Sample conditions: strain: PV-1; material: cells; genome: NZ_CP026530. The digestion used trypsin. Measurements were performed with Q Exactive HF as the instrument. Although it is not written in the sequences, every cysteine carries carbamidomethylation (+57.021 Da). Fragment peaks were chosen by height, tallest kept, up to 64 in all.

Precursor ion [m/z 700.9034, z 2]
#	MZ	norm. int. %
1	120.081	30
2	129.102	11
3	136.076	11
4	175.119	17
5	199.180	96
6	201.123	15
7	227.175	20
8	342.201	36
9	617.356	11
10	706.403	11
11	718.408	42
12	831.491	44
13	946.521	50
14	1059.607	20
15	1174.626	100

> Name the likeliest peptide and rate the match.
{"LIDLDITSILER": 0.99}

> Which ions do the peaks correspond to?
175.119 y1+
199.180 a2+
201.123 internal SI
227.175 b2+
342.201 b3+
617.356 y5+
718.408 y6+
831.491 y7+
946.521 y8+
1059.607 y9+
1174.626 y10+

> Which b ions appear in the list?
b2 and b3.

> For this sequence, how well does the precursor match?
Compared with the calculated m/z (700.9034), the error amounts to 0.0 ppm.

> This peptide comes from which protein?
DNA polymerase I (polA, B9L837, Nautilia profundicola), residues 269 to 280.